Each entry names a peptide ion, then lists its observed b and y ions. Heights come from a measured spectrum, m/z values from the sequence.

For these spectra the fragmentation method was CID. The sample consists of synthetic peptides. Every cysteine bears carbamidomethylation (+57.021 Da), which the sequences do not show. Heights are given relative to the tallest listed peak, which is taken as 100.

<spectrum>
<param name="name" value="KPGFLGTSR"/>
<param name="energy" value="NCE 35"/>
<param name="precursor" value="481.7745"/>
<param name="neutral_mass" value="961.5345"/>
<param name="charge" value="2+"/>
<masses>175.119 226.155 417.727 420.220 430.245 533.304 543.329 680.373 737.394 788.430 834.447</masses>
<heights>8 20 98 26 6 24 4 16 58 6 100</heights>
<assignment>"y_1" "b_2" "y_8(2+)" "y_4" "b_4" "y_5" "b_5" "y_6" "y_7" "b_8" "y_8"</assignment>
</spectrum>

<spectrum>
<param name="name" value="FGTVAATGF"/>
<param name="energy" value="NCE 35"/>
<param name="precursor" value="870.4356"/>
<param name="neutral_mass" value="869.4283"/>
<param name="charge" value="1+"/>
<masses>306.145 324.155 395.193 405.213 466.230 476.250 547.287 565.298 648.335 666.346 705.357 723.367</masses>
<heights>4 7 11 4 44 30 85 15 100 15 81 7</heights>
<assignment>"b_3" "y_3" "y_4" "b_4" "y_5" "b_5" "b_6" "y_6" "b_7" "y_7" "b_8" "y_8"</assignment>
</spectrum>

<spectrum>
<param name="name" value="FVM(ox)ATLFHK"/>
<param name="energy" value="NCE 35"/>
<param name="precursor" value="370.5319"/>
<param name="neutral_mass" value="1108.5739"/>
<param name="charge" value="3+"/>
<masses>147.113 216.124 247.144 272.666 284.172 323.190 358.708 394.180 431.240 432.226 465.217 481.760 482.241 544.324 566.264 645.372 716.409</masses>
<heights>3 3 11 5 5 3 18 3 17 100 2 31 21 9 6 3 3</heights>
<assignment>"y_1" "y_3(2+)" "b_2" "y_4(2+)" "y_2" "y_5(2+)" "y_6(2+)" "b_3" "y_3" "y_7(2+)" "b_4" "y_8(2+)" "b_8(2+)" "y_4" "b_5" "y_5" "y_6"</assignment>
</spectrum>

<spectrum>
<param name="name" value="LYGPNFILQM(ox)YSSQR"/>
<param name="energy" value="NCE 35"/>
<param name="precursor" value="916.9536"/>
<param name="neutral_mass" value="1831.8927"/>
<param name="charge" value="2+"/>
<masses>303.178 390.210 477.242 545.272 640.305 644.821 692.340 701.843 750.369 778.880 787.340 805.424 860.412 1028.483 1046.567 1141.567 1193.602 1288.635 1356.666 1402.678 1443.698 1499.731 1530.730 1556.753 1658.788</masses>
<heights>2 11 16 2 23 1 7 2 34 100 28 21 19 73 8 32 4 13 6 1 4 2 1 4 2</heights>
<assignment>"y_2" "y_3" "y_4" "b_5" "y_5" "y_10(2+)" "b_6" "y_11(2+)" "y_12(2+)" "y_13(2+)" "y_6" "b_7" "y_14(2+)" "y_8" "b_9" "y_9" "b_10" "y_10" "b_11" "y_11" "b_12" "y_12" "b_13" "y_13" "b_14"</assignment>
</spectrum>

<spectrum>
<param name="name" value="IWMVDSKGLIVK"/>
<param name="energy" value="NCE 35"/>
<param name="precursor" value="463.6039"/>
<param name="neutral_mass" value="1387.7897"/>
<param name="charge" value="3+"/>
<masses>236.678 300.171 372.753 430.720 431.211 479.800 529.371 530.280 545.320 638.360 645.307</masses>
<heights>2 14 43 2 3 6 3 1 100 48 8</heights>
<assignment>"y_4(2+)" "b_2" "y_7(2+)" "b_7(2+)" "b_3" "y_9(2+)" "y_5" "b_4" "y_10(2+)" "y_11(2+)" "b_5"</assignment>
</spectrum>

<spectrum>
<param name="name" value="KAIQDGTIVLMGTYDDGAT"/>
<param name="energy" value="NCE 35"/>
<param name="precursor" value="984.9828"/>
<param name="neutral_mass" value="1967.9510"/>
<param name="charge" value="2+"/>
<masses>441.282 478.178 520.311 556.309 614.342 641.241 714.378 742.289 799.310 803.911 827.462 861.424 889.935 925.454 926.531 930.351 1039.615 1043.435 1142.503 1170.655 1227.677 1255.588 1328.724 1413.657 1491.788 1606.815 1656.742 1721.841</masses>
<heights>2 4 4 12 2 12 8 6 38 6 58 12 17 54 100 54 58 65 38 88 10 6 19 8 10 4 2 2</heights>
<assignment>"b_4" "y_5" "b_10(2+)" "b_5" "b_12(2+)" "y_6" "b_7" "y_7" "y_8" "b_15(2+)" "b_8" "b_16(2+)" "b_17(2+)" "b_18(2+)" "b_9" "y_9" "b_10" "y_10" "y_11" "b_11" "b_12" "y_12" "b_13" "y_14" "b_14" "b_15" "y_16" "b_16"</assignment>
</spectrum>

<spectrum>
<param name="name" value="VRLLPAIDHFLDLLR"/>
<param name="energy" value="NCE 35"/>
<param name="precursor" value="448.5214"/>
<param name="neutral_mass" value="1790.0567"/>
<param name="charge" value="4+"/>
<masses>241.676 256.177 288.203 290.202 325.721 369.261 381.217 382.263 401.287 437.247 457.266 464.266 482.345 508.306 514.780 516.314 571.322 581.840 606.840 629.398 650.435 655.367 695.896</masses>
<heights>5 2 3 15 13 7 10 6 3 100 1 2 41 3 22 4 36 4 23 1 7 37 4</heights>
<assignment>"b_4(2+)" "b_2" "y_2" "b_5(2+)" "b_6(2+)" "b_3" "y_9(3+)" "b_7(2+)" "y_3" "y_11(3+)" "y_7(2+)" "b_12(3+)" "b_4" "b_9(2+)" "y_8(2+)" "y_4" "y_9(2+)" "b_10(2+)" "y_10(2+)" "y_5" "b_6" "y_11(2+)" "b_12(2+)"</assignment>
</spectrum>

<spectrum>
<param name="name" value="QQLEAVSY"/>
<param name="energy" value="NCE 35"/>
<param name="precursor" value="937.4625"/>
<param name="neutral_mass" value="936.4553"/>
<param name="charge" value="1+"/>
<masses>370.208 439.219 499.251 568.261 570.288 669.357 681.345 756.389</masses>
<heights>4 3 8 4 19 100 9 43</heights>
<assignment>"b_3" "y_4" "b_4" "y_5" "b_5" "b_6" "y_6" "b_7"</assignment>
</spectrum>

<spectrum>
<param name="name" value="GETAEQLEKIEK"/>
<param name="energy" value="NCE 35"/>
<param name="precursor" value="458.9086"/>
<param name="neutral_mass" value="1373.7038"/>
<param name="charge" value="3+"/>
<masses>187.071 288.119 444.263 508.785 544.303 594.827 614.806</masses>
<heights>9 2 2 6 16 100 1</heights>
<assignment>"b_2" "b_3" "y_7(2+)" "y_8(2+)" "y_9(2+)" "y_10(2+)" "b_11(2+)"</assignment>
</spectrum>

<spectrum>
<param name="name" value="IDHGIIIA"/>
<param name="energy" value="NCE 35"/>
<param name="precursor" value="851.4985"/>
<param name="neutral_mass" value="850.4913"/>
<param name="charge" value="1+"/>
<masses>366.177 423.199 536.283 623.388 649.367 738.414 762.451</masses>
<heights>1 6 35 12 76 1 100</heights>
<assignment>"b_3" "b_4" "b_5" "y_6" "b_6" "y_7" "b_7"</assignment>
</spectrum>

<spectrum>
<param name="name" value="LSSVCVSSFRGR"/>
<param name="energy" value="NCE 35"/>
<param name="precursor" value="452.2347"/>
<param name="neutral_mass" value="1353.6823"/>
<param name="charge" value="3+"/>
<masses>201.123 311.675 355.191 387.224 404.725 484.740 534.274 535.310 547.254 577.790 621.306 622.342</masses>
<heights>12 3 4 1 6 36 14 3 1 100 64 8</heights>
<assignment>"b_2" "y_5(2+)" "y_6(2+)" "b_4" "y_7(2+)" "y_8(2+)" "y_9(2+)" "y_4" "b_5" "y_10(2+)" "y_11(2+)" "y_5"</assignment>
</spectrum>